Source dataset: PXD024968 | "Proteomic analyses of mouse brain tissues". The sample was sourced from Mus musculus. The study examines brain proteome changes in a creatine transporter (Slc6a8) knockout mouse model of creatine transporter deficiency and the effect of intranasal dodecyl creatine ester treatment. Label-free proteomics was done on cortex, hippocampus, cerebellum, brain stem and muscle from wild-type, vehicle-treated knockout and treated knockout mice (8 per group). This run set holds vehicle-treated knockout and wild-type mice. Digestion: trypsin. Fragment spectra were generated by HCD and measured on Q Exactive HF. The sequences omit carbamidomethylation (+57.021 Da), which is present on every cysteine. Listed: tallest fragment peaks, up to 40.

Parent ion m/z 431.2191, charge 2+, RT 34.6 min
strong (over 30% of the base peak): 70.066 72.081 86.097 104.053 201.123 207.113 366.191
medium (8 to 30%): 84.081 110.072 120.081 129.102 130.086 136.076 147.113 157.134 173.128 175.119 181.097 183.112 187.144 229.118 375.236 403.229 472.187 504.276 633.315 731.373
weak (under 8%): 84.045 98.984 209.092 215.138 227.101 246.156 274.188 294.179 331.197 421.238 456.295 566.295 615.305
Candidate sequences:
* DLEESIR | very likely
Molecular formula: C35H60N10O15
Bond coverage: 4 of 6
Measured neutral mass: 860.424 Da
Annotated peaks:
- 84.045: imm E-H2O
- 86.097: imm L/I
- 175.119: y1
- 201.123: a2
- 229.118: b2
- 375.236: y3
- 504.276: y4
- 615.305: y5-H2O
- 633.315: y5